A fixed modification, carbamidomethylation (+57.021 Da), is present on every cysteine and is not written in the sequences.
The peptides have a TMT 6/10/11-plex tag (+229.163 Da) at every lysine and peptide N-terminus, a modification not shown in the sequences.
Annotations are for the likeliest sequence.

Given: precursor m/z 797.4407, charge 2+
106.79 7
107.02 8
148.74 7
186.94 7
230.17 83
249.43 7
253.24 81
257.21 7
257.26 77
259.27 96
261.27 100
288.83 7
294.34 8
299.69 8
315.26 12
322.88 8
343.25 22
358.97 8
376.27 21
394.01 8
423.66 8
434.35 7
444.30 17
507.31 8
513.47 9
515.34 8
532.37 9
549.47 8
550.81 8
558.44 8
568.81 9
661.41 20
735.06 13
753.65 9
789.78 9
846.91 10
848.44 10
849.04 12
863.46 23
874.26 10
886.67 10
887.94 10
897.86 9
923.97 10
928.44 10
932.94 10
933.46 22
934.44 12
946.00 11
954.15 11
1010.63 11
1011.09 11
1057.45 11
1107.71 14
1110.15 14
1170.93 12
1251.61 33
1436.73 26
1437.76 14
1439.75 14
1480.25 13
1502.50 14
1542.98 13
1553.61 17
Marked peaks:
| m/z | ion |
|---|---|
| 230.17 | intact tag |
| 315.26 | a1 |
| 343.25 | b1 |
| 376.27 | y1 |
| 444.30 | b2 |
| 515.34 | b3 |
| 532.37 | y3 |
| 661.41 | y4 |
| 863.46 | y6 |
| 933.46 | b7 |
| 1251.61 | y10 |
Putative peptide: ITATDSDEGVK
P(correct): 0.99
Matched intensity: 24%
Taxon: Mytilus galloprovincialis
Measured neutral mass: 1592.867 Da
Order not fixed by the main ion series: T4-D5, S6-D7, G9-V10

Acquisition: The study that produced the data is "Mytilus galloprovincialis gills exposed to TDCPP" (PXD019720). Organism(s): Mytilus galloprovincialis. The sample: run type: fraction series; material: gills; mixed conditions: control, solvent control (acetone) and TDCPP 10 µg/L at 7 and 28 days; extract: high pH reversed-phase peptide fraction; fraction: fraction 2. The digesting enzyme was trypsin. The mass spectrometer used for acquisition was LTQ Orbitrap Elite.